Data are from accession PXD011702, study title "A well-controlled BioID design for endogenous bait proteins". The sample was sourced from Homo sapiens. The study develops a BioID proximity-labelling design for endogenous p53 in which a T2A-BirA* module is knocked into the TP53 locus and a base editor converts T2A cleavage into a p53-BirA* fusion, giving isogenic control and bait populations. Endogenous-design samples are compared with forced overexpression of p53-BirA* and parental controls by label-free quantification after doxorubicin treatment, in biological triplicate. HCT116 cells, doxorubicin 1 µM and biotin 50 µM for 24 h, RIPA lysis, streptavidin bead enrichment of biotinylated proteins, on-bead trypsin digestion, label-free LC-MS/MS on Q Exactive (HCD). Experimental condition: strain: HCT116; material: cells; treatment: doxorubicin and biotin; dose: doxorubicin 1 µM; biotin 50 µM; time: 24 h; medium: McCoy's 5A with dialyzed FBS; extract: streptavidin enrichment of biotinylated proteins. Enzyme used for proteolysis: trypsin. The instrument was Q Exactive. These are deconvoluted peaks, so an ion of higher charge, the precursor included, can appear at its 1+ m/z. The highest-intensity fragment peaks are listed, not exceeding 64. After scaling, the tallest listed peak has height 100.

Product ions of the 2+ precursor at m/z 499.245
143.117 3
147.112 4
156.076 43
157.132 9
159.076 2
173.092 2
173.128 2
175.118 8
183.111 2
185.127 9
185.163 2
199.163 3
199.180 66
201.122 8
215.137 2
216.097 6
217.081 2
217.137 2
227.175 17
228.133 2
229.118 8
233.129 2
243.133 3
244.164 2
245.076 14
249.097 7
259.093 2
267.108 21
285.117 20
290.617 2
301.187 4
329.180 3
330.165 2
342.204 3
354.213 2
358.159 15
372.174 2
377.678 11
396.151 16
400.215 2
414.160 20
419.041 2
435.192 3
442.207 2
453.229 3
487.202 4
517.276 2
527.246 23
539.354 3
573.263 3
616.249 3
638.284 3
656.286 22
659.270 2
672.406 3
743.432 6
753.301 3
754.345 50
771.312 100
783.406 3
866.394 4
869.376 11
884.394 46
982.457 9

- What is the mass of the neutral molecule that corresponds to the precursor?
  Multiplying (m/z − 1.00728) by 2 gives a neutral mass of 996.475 Da.

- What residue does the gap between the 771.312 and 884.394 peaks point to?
  The gap comes to 113.082. The residue that fits is leucine or isoleucine (L/I), residue mass 113.084.

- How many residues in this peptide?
  Peptide length = 8 residues.

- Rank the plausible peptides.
  ILDEIEEH
How sure: 99%

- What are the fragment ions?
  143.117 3 ?
147.112 4 ?
156.076 43 y1
157.132 9 ?
159.076 2 ?
173.092 2 ?
173.128 2 ?
175.118 8 ?
183.111 2 ?
185.127 9 ?
185.163 2 ?
199.163 3 ?
199.180 66 a2
201.122 8 internal LD-CO
215.137 2 internal EI-CO
216.097 6 ?
217.081 2 internal DE-CO
217.137 2 ?
227.175 17 b2
228.133 2 ?
229.118 8 internal LD
233.129 2 ?
243.133 3 internal EI
244.164 2 ?
245.076 14 internal DE
249.097 7 ?
259.093 2 internal EE
267.108 21 y2-H2O
285.117 20 y2
290.617 2 ?
301.187 4 ?
329.180 3 ?
330.165 2 ?
342.204 3 b3
354.213 2 ?
358.159 15 internal LDE
372.174 2 internal EIE
377.678 11 ?
396.151 16 y3-H2O
400.215 2 ?
414.160 20 y3
419.041 2 ?
435.192 3 ?
442.207 2 ?
453.229 3 b4-H2O
487.202 4 internal DEIE
517.276 2 ?
527.246 23 y4
539.354 3 ?
573.263 3 ?
616.249 3 ?
638.284 3 ?
656.286 22 y5
659.270 2 ?
672.406 3 ?
743.432 6 ?
753.301 3 y6-H2O
754.345 50 ?
771.312 100 y6
783.406 3 ?
866.394 4 y7-H2O
869.376 11 ?
884.394 46 y7
982.457 9 ?

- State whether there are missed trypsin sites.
  Zero.